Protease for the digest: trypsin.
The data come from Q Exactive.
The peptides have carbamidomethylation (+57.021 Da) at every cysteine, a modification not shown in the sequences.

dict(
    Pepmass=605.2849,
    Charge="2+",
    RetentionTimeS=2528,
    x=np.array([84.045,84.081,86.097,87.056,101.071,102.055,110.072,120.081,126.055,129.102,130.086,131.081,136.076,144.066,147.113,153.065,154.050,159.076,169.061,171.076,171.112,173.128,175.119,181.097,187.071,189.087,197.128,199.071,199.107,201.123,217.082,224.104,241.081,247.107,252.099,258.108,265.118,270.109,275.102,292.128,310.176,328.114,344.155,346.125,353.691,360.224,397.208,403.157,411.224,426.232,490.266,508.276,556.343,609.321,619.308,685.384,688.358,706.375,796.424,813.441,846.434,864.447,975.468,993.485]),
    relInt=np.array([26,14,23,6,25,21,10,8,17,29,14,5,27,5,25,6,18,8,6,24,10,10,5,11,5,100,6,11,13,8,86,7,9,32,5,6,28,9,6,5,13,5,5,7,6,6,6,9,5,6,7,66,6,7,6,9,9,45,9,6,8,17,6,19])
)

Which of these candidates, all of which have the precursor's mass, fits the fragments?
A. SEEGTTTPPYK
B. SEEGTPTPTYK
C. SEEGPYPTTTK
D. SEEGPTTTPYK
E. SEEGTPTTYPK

B

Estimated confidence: 0.99
Peak identities: 84.045 = imm(E-H2O) | 84.081 = imm(K-NH3) | 102.055 = imm(E) | 129.102 = y1-H2O | 130.086 = y1-NH3 | 131.081 = int GT-CO | 136.076 = imm(Y) | 147.113 = y1 | 159.076 = int GT | 169.061 = int EG-H2O | 171.112 = int TP-CO | 181.097 = int TP-H2O | 187.071 = int EG | 189.087 = a2 | 199.071 = b2-H2O | 199.107 = int TP | 217.082 = b2 | 247.107 = int TY-H2O | 265.118 = int TY | 310.176 = y2 | 328.114 = b3-H2O | 346.125 = b3 | 353.691 = y6^2 | 397.208 = int TPTP | 411.224 = y3 | 490.266 = y4-H2O | 508.276 = y4 | 609.321 = y5 | 688.358 = y6-H2O | 706.375 = y6 | 846.434 = y8-H2O | 864.447 = y8 | 975.468 = y9-H2O | 993.485 = y9